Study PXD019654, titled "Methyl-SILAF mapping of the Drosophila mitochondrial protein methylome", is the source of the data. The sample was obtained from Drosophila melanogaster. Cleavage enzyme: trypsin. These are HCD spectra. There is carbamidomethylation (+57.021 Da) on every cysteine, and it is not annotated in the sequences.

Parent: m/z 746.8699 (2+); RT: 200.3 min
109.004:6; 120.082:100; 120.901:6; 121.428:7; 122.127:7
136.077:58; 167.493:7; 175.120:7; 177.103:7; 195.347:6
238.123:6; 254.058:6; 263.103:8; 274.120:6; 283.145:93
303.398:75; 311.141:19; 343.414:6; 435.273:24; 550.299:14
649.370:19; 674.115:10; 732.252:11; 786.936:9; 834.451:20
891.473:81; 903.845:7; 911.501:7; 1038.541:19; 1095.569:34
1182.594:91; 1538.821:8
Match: FYSGFGGQVDFIR
Confidence in the match: 0.99
Molecular formula: C71H97N17O19
Intensity explained: 75%
Bond coverage: 9 of 12
Protein match: GM14349p (anon-WO0153538.36, Q9VAC1)
Position in protein: 370-382
Observed mass: 1491.725 Da
Labelled peaks: 175.120 is y1+, 435.273 is y3+, 550.299 is y4+, 649.370 is y5+, 834.451 is y7+, 891.473 is y8+, 1038.541 is y9+, 1095.569 is y10+, 1182.594 is y11+, 311.141 is b2+, 283.145 is a2+, 263.103 is DF internal, 120.082 is immonium F, 136.077 is immonium Y